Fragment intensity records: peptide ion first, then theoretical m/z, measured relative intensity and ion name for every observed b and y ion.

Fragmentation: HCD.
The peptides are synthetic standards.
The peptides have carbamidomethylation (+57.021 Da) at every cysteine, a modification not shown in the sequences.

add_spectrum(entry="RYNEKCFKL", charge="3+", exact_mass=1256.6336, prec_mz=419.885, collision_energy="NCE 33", data=[(132.102, 61, "y1"), (260.197, 44, "y2"), (284.152, 2, "y4++"), (320.172, 33, "b2"), (346.180, 5, "b5++"), (348.199, 4, "y5++"), (407.265, 11, "y3"), (426.195, 66, "b6++"), (434.215, 87, "b3"), (499.729, 27, "b7++"), (563.257, 100, "b4"), (563.777, 22, "b8++"), (567.296, 34, "y4"), (691.352, 82, "b5"), (695.391, 9, "y5"), (851.383, 17, "b6"), (998.451, 13, "b7")])

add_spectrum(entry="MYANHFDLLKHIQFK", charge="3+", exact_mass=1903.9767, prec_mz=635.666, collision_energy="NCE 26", data=[(147.113, 9, "y1"), (294.181, 18, "y2"), (295.111, 20, "b2"), (336.695, 17, "y5++"), (366.148, 4, "b3"), (400.742, 9, "y6++"), (422.240, 8, "y3"), (457.285, 3, "y7++"), (513.827, 20, "y8++"), (535.324, 11, "y4"), (617.250, 3, "b5"), (644.874, 12, "y10++"), (672.383, 29, "y5"), (685.837, 2, "b11++"), (713.404, 21, "y11++"), (742.379, 3, "b12++"), (770.425, 23, "y12++"), (800.478, 13, "y6"), (805.944, 100, "y13++"), (879.345, 10, "b7"), (879.943, 10, "b14++"), (887.475, 64, "y14++"), (913.562, 3, "y7"), (992.429, 12, "b8"), (1105.514, 12, "b9"), (1141.673, 3, "y9")])

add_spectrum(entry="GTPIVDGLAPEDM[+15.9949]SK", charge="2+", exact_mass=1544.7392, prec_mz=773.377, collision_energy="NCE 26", data=[(159.076, 1, "b2"), (234.145, 3, "y2"), (256.129, 7, "b3"), (369.213, 16, "b4"), (381.180, 6, "y3"), (468.282, 16, "b5"), (496.207, 4, "y4"), (583.309, 5, "b6"), (625.250, 2, "y5"), (694.342, 100, "y13++"), (722.303, 79, "y6"), (753.414, 8, "b8"), (793.340, 50, "y7"), (824.451, 9, "b9"), (906.424, 10, "y8"), (963.445, 35, "y9"), (1078.472, 57, "y10"), (1177.541, 39, "y11"), (1290.625, 5, "y12")])

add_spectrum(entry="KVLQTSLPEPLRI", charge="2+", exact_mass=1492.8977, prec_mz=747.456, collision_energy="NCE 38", data=[(132.102, 17, "y1"), (228.171, 26, "b2"), (288.203, 11, "y2"), (341.255, 14, "b3"), (498.340, 77, "y4"), (724.435, 100, "y6"), (837.519, 20, "y7"), (924.551, 46, "y8"), (1025.599, 54, "y9"), (1153.658, 57, "y10"), (1266.742, 46, "y11"), (1365.810, 14, "y12")])

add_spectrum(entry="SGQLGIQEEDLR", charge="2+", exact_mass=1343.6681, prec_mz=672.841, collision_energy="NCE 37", data=[(145.061, 27, "b2"), (175.119, 20, "y1"), (273.119, 55, "b3"), (288.203, 100, "y2"), (386.203, 7, "b4"), (403.230, 9, "y3"), (443.225, 6, "b5"), (532.273, 9, "y4"), (556.309, 1, "b6"), (661.315, 14, "y5"), (789.374, 27, "y6"), (902.458, 13, "y7"), (942.453, 4, "b9"), (959.479, 66, "y8"), (1072.563, 21, "y9")])

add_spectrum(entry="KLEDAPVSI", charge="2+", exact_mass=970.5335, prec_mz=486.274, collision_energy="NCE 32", data=[(132.102, 58, "y1"), (219.134, 100, "y2"), (242.186, 3, "b2"), (279.150, 1, "b5++"), (327.676, 5, "b6++"), (371.229, 9, "b3"), (415.255, 3, "y4"), (420.727, 2, "b8++"), (486.256, 11, "b4"), (557.293, 79, "b5"), (654.346, 9, "b6"), (753.414, 39, "b7"), (840.446, 13, "b8")])

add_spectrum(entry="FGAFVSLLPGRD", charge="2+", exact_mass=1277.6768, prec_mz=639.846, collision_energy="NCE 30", data=[(205.097, 16, "b2"), (276.134, 36, "b3"), (347.167, 2, "y3"), (423.203, 16, "b4"), (444.220, 59, "y4"), (522.271, 9, "b5"), (557.304, 31, "y5"), (609.303, 1, "b6"), (670.388, 22, "y6"), (722.387, 2, "b7"), (757.420, 100, "y7"), (835.471, 2, "b8"), (856.489, 42, "y8"), (1003.557, 15, "y9"), (1074.594, 3, "y10"), (1131.616, 4, "y11")])

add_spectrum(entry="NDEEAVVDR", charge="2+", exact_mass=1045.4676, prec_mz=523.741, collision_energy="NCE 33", data=[(175.119, 78, "y1"), (230.077, 68, "b2"), (290.146, 20, "y2"), (359.120, 30, "b3"), (389.214, 54, "y3"), (488.162, 8, "b4"), (488.283, 59, "y4"), (559.199, 4, "b5"), (559.320, 100, "y5"), (658.268, 3, "b6"), (688.362, 92, "y6"), (817.405, 75, "y7"), (932.432, 18, "y8")])

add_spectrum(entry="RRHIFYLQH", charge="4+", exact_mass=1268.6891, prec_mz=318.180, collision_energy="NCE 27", data=[(150.761, 1, "b3+++"), (156.077, 65, "y1"), (157.108, 2, "b2++"), (199.113, 2, "y3++"), (225.638, 69, "b3++"), (282.180, 70, "b4++"), (284.135, 10, "y2"), (313.210, 15, "b2"), (355.714, 100, "b5++"), (397.219, 21, "y3"), (437.246, 31, "b6++"), (450.268, 5, "b3"), (560.283, 9, "y4"), (563.352, 5, "b4"), (710.421, 3, "b5")])

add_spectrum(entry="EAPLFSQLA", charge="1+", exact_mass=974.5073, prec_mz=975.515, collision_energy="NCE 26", data=[(201.087, 3, "b2"), (298.140, 5, "b3"), (331.198, 5, "y3"), (411.224, 14, "b4"), (418.230, 6, "y4"), (558.292, 37, "b5"), (565.298, 12, "y5"), (645.324, 14, "b6"), (773.383, 29, "b7"), (775.435, 100, "y7"), (886.467, 62, "b8")])